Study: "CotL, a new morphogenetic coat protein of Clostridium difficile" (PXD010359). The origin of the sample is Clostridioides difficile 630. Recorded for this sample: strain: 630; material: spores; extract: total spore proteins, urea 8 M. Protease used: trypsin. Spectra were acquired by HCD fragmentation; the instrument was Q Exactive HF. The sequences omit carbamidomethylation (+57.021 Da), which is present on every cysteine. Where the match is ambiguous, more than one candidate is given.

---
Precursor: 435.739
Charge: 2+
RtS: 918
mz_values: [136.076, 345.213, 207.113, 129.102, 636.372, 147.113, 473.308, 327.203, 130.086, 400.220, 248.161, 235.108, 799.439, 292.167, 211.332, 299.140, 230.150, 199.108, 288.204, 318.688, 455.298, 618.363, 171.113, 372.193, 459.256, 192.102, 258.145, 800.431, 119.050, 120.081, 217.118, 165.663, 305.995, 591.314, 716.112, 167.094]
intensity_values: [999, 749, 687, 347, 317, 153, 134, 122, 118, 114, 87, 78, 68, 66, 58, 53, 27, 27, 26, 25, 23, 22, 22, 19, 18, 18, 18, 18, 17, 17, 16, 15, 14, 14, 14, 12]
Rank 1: AYYKPTK (confidence 0.99)
Modifications: none | Chemical formula: C42H63N9O11 | Theoretical neutral mass: 869.4647 Da | Intensity explained: 92% | Protein's organism: Clostridioides difficile | Neutral mass: 869.463 Da | Residues whose order the peaks leave open: none
Assigned peaks: 147.113 [y1]; 248.161 [y2]; 345.213 [y3]; 473.308 [y4]; 636.372 [y5]; 318.688 [y5^2+]; 799.439 [y6]; 400.220 [y6^2+]; 235.108 [b2]; 129.102 [y1-18]; 130.086 [y1-17]; 230.150 [y2-18]; 327.203 [y3-18]; 455.298 [y4-18]; 618.363 [y5-18]; 207.113 [a2]; 171.113 [internal PT-28]; 199.108 [internal PT]; 292.167 [internal YK]; 136.076 [immonium Y]